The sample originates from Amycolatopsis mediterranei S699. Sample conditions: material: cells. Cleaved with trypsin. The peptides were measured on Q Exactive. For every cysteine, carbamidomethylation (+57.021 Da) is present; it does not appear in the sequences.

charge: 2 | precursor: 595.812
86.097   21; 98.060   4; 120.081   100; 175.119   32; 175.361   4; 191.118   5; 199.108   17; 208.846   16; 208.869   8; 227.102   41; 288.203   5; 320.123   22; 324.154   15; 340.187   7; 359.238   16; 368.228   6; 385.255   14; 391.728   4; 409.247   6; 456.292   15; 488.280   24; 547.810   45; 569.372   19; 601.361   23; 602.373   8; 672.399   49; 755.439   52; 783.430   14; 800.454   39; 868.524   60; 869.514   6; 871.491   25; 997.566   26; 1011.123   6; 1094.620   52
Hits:
* GDFAQALEALR (confidence 99%)
Formula: C52H83N15O17
Share of listed intensity explained: 47%
Protein match: DUF58 domain-containing protein (RAM_25200, A0A9R0NZJ2)
Protein positions: 177-187
Taxon: Amycolatopsis mediterranei
Residues whose order the peaks leave open: G1-F3
Identified fragments: 175.119 -> y1+ +R, 288.203 -> y2+ +L, 359.238 -> y3+ +A, 488.280 -> y4+ +E, 601.361 -> y5+ +L, 672.399 -> y6+ +A, 800.454 -> y7+ +Q, 871.491 -> y8+ +A, 320.123 -> b3+ +GDF, 783.430 -> y7-NH3+, 391.728 -> y7-H2O++, 86.097 -> imm(L/I), 120.081 -> imm(F)